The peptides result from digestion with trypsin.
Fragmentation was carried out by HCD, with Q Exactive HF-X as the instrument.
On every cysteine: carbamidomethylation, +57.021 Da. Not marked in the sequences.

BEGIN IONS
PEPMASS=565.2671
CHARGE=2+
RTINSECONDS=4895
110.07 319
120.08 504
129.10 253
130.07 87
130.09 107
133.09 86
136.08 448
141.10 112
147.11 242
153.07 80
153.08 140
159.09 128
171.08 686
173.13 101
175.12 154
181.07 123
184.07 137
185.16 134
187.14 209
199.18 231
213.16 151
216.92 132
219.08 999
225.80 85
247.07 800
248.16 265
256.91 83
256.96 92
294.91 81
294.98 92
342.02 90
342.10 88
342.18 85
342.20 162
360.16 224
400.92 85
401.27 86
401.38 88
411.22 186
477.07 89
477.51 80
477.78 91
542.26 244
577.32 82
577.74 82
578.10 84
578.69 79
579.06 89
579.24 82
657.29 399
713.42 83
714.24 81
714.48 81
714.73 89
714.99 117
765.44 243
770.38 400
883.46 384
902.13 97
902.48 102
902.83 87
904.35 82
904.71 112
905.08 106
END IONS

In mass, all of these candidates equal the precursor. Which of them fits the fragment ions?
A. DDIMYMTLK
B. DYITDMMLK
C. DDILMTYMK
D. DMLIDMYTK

The answer is D, DMLIDMYTK. Series b and y, matched ions: 1 for A, 1 for B, 2 for C and 9 for D.

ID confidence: firm, 99%
Annotation:
m/z 147.11: y1
m/z 248.16: y2
m/z 411.22: y3
m/z 542.26: y4
m/z 657.29: y5
m/z 770.38: y6
m/z 883.46: y7
m/z 247.07: b2
m/z 360.16: b3
m/z 129.10: y1-H2O
m/z 130.09: y1-NH3
m/z 219.08: a2
m/z 342.20: int LID
m/z 136.08: imm. Y